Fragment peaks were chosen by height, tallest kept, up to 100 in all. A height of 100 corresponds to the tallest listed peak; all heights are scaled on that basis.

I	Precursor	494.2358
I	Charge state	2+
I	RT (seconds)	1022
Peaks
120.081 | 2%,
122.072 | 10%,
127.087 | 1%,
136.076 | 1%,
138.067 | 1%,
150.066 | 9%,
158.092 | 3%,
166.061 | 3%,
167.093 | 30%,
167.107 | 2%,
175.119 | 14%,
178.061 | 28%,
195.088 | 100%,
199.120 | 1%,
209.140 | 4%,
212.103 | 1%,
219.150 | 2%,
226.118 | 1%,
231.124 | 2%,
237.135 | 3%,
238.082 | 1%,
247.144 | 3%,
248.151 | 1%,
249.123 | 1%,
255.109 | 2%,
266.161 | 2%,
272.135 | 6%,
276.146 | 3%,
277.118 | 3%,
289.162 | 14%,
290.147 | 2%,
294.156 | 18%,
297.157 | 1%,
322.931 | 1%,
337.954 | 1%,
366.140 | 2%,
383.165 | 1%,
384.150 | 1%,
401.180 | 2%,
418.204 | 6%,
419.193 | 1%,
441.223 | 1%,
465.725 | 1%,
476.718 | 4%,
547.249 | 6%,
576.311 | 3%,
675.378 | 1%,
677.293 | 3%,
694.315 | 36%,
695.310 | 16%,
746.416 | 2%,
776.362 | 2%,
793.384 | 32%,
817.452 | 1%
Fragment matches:
y(1) +R: 175.12
y(2) +N: 289.16
y(3) +E: 418.20
y(4) +E: 547.25
y(5) +F: 694.32
y(6) +V: 793.38
y(7)(2+) +H: 465.73
b(2) +GH: 195.09
b(3) +V: 294.16
b(4) +F: 441.22
y(1)-NH3: 158.09
y(2)-NH3: 272.14
y(3)-NH3: 401.18
y(5)-NH3: 677.29
y(6)-NH3: 776.36
b(3)-H2O: 276.15
a(2): 167.09
a(3): 266.16
int HV-CO: 209.14
int VF-CO: 219.15
int HV: 237.14
int VF: 247.14
int FE-CO: 249.12
int FE: 277.12
imm F: 120.08
First choice: GHVFEENR
Chance of being right: 99%
Formula: C42H62N14O14
Monoisotopic mass: 986.4570 Da
Precursor mass error: +0.1 ppm
Matched intensity: 74%
Backbone bonds with an ion: 7 of 7
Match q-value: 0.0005
Stretches of unproven order: none

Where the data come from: The peptides come from proteins digested with trypsin.